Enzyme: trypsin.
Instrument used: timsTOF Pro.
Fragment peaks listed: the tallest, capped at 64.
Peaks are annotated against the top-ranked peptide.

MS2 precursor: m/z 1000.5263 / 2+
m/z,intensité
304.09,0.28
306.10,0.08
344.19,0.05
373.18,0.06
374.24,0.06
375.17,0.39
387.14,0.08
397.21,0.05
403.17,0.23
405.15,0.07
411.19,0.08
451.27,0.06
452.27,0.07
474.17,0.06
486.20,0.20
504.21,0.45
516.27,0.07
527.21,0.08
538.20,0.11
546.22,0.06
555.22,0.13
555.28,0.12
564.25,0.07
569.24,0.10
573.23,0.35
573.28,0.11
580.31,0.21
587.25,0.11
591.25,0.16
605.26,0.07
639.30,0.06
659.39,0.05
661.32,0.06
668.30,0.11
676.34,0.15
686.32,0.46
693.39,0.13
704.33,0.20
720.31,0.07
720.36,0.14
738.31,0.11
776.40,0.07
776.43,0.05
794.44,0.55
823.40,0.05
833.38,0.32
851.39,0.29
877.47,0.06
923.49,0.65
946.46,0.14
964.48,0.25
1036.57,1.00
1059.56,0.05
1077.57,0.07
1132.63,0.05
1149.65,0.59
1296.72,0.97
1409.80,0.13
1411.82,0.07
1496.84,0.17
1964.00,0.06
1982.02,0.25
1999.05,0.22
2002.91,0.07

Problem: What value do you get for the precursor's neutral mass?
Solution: Computed: 1999.038 Da. Method: (m/z − 1.00728) × 2.

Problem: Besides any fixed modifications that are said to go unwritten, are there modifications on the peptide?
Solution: No modification to report.

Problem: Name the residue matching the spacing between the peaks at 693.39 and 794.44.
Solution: gap=101.05; residue=threonine (T); residue mass=101.05

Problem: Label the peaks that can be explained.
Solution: 451.27 [y3 +LYR], 580.31 [y4 +E], 693.39 [y5 +L], 794.44 [y6 +T], 923.49 [y7 +E], 1036.57 [y8 +L], 1149.65 [y9 +I], 1296.72 [y10 +F], 1409.80 [y11 +I], 1496.84 [y12 +S], 304.09 [b3 +MGD], 403.17 [b4 +V], 504.21 [b5 +T], 591.25 [b6 +S], 704.33 [b7 +I], 851.39 [b8 +F], 964.48 [b9 +I], 1077.57 [b10 +L], 776.43 [y6-H2O], 1132.63 [y9-NH3], 486.20 [b5-H2O], 573.23 [b6-H2O], 686.32 [b7-H2O], 833.38 [b8-H2O], 946.46 [b9-H2O], 1059.56 [b10-H2O], 375.17 [a4], 676.34 [a7], 823.40 [a8]

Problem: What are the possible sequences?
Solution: MGDVTSIFILETLELYR
Estimated confidence: near certain